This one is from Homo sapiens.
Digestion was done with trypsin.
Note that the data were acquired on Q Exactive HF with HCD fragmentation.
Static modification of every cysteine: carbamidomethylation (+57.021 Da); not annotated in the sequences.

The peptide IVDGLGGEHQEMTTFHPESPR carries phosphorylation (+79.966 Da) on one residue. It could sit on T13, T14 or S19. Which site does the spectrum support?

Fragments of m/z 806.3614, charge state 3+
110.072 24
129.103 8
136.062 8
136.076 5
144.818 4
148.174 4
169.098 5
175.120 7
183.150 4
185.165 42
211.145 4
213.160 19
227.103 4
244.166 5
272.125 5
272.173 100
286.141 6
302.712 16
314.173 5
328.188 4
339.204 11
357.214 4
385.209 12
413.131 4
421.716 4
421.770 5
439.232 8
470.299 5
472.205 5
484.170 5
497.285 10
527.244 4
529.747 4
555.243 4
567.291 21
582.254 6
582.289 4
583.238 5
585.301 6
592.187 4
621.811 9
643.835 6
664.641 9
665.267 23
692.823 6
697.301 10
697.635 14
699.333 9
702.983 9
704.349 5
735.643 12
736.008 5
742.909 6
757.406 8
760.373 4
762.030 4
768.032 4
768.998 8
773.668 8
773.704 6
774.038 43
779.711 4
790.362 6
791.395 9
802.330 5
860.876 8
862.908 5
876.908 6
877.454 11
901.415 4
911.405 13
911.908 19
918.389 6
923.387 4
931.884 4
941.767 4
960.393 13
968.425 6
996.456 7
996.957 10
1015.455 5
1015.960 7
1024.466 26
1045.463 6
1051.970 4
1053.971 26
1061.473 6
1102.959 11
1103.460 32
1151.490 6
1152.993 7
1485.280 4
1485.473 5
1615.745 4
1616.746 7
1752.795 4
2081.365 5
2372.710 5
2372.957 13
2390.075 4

Site: S19. Peptide: IVDGLGGEHQEMTTFHPES(+79.97)PR. S19, not T14, is consistent with y5 at 665.267, y6 at 802.330 and b16^2+ at 876.908. The observation of y5 at 665.267, y6 at 802.330 and b16^2+ at 876.908 is consistent with S19 and inconsistent with T13.

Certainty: very high
Fragment ions:
ion	m/z
imm H	110.072
y1	175.120
a2	185.165
b2	213.160
internal PE	227.103
internal VDG	272.125
y2	272.173
internal DGL	286.141
b3	328.188
a4	357.214
b4	385.209
y5-H3PO4	567.291
y5	665.267
y18^3+	697.301
y18^3+ isotope	697.635
y6-H3PO4	704.349
y19^3+	735.643
prec-H3PO4^3+	773.704
y6	802.330
b16^2+	876.908
y16-H3PO4^2+	911.405
y16-H3PO4^2+ isotope	911.908
y15^2+	931.884
y16^2+	960.393
y18-H3PO4^2+	996.456
y18-H3PO4^2+ isotope	996.957
b19-H3PO4^2+	1024.466
y19-H3PO4^2+	1053.971
y19^2+	1102.959
y9	1151.490
b15	1615.745
b15 isotope	1616.746
b16	1752.795